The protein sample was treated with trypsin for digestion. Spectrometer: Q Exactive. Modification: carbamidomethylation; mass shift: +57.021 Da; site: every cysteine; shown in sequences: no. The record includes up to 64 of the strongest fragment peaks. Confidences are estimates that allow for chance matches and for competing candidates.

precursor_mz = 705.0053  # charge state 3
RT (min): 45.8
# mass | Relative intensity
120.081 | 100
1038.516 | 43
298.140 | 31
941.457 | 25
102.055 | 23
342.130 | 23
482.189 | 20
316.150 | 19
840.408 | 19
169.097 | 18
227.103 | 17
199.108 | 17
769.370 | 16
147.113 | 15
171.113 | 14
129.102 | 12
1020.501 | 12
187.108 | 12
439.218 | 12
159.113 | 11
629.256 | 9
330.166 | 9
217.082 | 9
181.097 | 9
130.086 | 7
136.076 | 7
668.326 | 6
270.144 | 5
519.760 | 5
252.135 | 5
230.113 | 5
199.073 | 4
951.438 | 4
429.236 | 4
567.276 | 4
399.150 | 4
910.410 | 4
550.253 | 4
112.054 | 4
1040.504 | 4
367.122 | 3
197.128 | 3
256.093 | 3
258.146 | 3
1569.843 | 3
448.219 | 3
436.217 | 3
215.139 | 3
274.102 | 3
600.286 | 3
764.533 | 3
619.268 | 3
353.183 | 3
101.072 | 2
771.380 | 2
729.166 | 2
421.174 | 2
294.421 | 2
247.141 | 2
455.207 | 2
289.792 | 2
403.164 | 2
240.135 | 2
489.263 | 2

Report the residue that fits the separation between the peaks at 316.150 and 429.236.
Gap: 113.086 | Match: leucine or isoleucine (L/I) | Residue mass: 113.084

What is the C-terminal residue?
Lysine (K)

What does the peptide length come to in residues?
Its length is 19 residues.

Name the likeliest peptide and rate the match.
1) VSELPEDGTFPTATTQYEK 99%

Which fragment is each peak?
147.113 = y1, 439.218 = y3, 567.276 = y4, 668.326 = y5, 769.370 = y6, 840.408 = y7, 941.457 = y8, 1038.516 = y9, 519.760 = y9^2, 187.108 = b2, 316.150 = b3, 429.236 = b4, 129.102 = y1-H2O, 130.086 = y1-NH3, 258.146 = y2-H2O, 550.253 = y4-NH3, 1020.501 = y9-H2O, 169.097 = b2-H2O, 298.140 = b3-H2O, 910.410 = b9-H2O, 159.113 = a2, 171.113 = int PT-CO, 181.097 = int PT-H2O, 199.073 = int SE-H2O, 199.108 = int PT, 217.082 = int SE, 227.103 = int PE, 230.113 = int TQ, 252.135 = int PTA-H2O, 256.093 = int DGT-H2O, 270.144 = int PTA, 274.102 = int DGT, 330.166 = int SEL, 342.130 = int PED, 399.150 = int PEDG, 403.164 = int QYE-H2O, 421.174 = int QYE, 101.072 = imm(Q), 102.055 = imm(E), 120.081 = imm(F), 136.076 = imm(Y)